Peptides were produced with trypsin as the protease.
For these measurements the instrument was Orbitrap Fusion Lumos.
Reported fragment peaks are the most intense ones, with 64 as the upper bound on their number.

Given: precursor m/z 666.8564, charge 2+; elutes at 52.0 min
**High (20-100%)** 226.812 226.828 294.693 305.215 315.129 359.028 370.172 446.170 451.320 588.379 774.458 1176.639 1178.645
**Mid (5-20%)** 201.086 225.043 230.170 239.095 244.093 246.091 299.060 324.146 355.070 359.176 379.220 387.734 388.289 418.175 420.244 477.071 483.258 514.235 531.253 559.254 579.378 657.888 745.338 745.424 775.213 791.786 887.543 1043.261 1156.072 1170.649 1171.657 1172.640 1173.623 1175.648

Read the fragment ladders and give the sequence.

The precursor has m/z 666.8564 and charge 2+, which gives a neutral mass of 1331.698 Da.

y fragments, read from the C-terminus, starting with one water and one proton (19.018):
y1 451.320: +432.302 = K(+304.21)
y2 588.379: +137.059 = H
y3 774.458: +186.079 = W
y4 887.543: +113.085 = L/I
Whole peptide (MH+) minus the last y ion: 445.16 = a stretch of undetermined residues

b series, N-terminal residue first, counted from a proton (1.007):
b2 201.086: +200.079 = a mass that would fit A + E, or C + P
b3 315.129: +114.043 = N
b4 446.170: +131.041 = M
b5 559.254: +113.084 = L/I
b6 745.338: +186.084 = W
Delta mass, final b ion to full peptide (MH+ minus water): 569.36 = a mass that would fit H + K(+304.21)

Partial sequence: (200.079 Da)NMLWHK[TMTpro]. L stands for leucine or isoleucine, which have the same mass.

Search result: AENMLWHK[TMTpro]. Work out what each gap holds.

AE accounts for the 200.079 gap (calc. 200.080).
Whole peptide: calculated 1331.698 Da, measured 1331.698.

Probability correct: 0.99
What each peak is: 451.320: y_1, 588.379: y_2, 315.129: b_3, 774.458: y_3, 446.170: b_4, 305.215: cleaved tag, 201.086: b_2, 418.175: a_4, 359.176: NML internal, 887.543: y_4, 559.254: b_5, 745.338: b_6